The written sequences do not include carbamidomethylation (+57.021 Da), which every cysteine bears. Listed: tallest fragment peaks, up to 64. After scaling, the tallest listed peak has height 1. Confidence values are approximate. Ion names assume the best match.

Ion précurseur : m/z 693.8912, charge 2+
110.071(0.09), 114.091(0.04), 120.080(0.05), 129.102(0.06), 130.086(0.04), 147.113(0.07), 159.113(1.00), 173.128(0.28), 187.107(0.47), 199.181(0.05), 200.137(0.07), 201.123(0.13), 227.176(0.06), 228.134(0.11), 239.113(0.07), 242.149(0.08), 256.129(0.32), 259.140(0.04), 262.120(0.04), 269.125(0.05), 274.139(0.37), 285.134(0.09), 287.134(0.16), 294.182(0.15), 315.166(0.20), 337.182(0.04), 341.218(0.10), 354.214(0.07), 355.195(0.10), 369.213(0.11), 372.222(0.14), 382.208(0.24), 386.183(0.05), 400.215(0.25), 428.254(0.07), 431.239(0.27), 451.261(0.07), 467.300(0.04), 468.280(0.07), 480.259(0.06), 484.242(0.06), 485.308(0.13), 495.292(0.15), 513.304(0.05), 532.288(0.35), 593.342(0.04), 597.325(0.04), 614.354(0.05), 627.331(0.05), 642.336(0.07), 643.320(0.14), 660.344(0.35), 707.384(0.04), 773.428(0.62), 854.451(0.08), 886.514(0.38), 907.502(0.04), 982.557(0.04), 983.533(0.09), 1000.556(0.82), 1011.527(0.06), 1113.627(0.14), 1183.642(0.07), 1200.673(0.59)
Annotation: 147.113 y1, 294.182 y2, 431.239 y3, 532.288 y4, 660.344 y5, 773.428 y6, 886.514 y7, 1000.556 y8, 1200.673 y10, 187.107 b2, 274.139 b3, 614.354 b6, 129.102 y1-H2O, 130.086 y1-NH3, 642.336 y5-H2O, 643.320 y5-NH3, 983.533 y8-NH3, 1183.642 y10-NH3, 256.129 b3-H2O, 369.213 b4-H2O, 484.242 b5-NH3, 597.325 b6-NH3, 159.113 a2, 173.128 internal SL-CO, 199.181 internal LL-CO, 200.137 internal LN-CO, 201.123 internal SL, 227.176 internal LL, 228.134 internal LN, 239.113 internal TH, 242.149 internal LQ, 285.134 internal HF, 315.166 internal SLN, 341.218 internal LNL, 386.183 internal THF, 480.259 internal LQTH, 110.071 imm. H, 120.080 imm. F
Matches: {"SVSLNLLQTHFK": "high"}
Backbone bonds with an ion: 10 of 11
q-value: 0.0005
Measured neutral mass: 1385.768 Da
Residues the ladder does not order: S1-V2

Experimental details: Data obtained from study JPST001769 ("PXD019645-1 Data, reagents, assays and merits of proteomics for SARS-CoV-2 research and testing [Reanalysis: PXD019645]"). Proteins were cut into peptides with trypsin. For these measurements the instrument was Orbitrap Fusion Lumos.